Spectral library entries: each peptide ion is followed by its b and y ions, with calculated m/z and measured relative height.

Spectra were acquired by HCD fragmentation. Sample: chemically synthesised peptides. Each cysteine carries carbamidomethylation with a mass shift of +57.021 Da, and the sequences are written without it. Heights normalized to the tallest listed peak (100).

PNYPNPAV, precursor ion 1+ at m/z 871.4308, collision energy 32
212.103 [81] [b2] 286.176 [100] [y3] 375.166 [65] [b3] 400.219 [9] [y4] 472.219 [9] [b4] 497.272 [55] [y5] 586.262 [27] [b5] 660.335 [21] [y6]
683.315 [4] [b6] 754.352 [8] [b7]

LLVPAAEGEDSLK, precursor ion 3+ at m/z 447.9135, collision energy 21
147.113 [19] [y1] 227.175 [37] [b2] 324.664 [22] [y6++] 326.244 [31] [b3] 347.229 [5] [y3] 389.185 [7] [y7++] 423.297 [5] [b4] 424.703 [8] [y8++]
462.256 [20] [y4] 494.334 [49] [b5] 508.748 [37] [y10++] 558.283 [36] [y11++] 565.371 [61] [b6] 591.298 [15] [y5] 648.320 [100] [y6] 694.413 [10] [b7]
751.435 [5] [b8] 777.362 [22] [y7] 848.400 [5] [y8]

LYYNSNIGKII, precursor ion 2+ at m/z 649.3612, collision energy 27
132.102 [10] [y1] 245.186 [22] [y2] 277.155 [57] [b2] 373.281 [6] [y3] 430.302 [24] [y4] 440.218 [8] [b3] 511.287 [9] [y9++] 527.272 [13] [b9++]
543.386 [6] [y5] 554.261 [5] [b4] 583.814 [13] [b10++] 592.819 [5] [y10++] 657.429 [8] [y6] 744.461 [17] [y7] 755.336 [7] [b6] 858.504 [33] [y8]
868.420 [19] [b7] 925.441 [8] [b8] 1021.568 [100] [y9] 1053.536 [35] [b9] 1166.620 [17] [b10] 1184.631 [16] [y10]

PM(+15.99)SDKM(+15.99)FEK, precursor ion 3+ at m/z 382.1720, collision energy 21
147.113 [50] [y1] 245.095 [25] [b2] 285.633 [25] [y4++] 349.681 [50] [y5++] 423.224 [50] [y3] 447.154 [50] [b4] 450.710 [100] [y7++] 499.702 [50] [b8++]
524.228 [100] [y8++] 570.259 [25] [y4] 575.249 [50] [b5]

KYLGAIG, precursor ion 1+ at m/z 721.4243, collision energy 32
189.123 [15] [y2] 260.160 [6] [y3] 292.166 [22] [b2] 317.182 [3] [y4] 405.250 [40] [b3] 430.266 [17] [y5] 462.271 [17] [b4] 533.308 [100] [b5]
593.329 [6] [y6] 646.392 [80] [b6]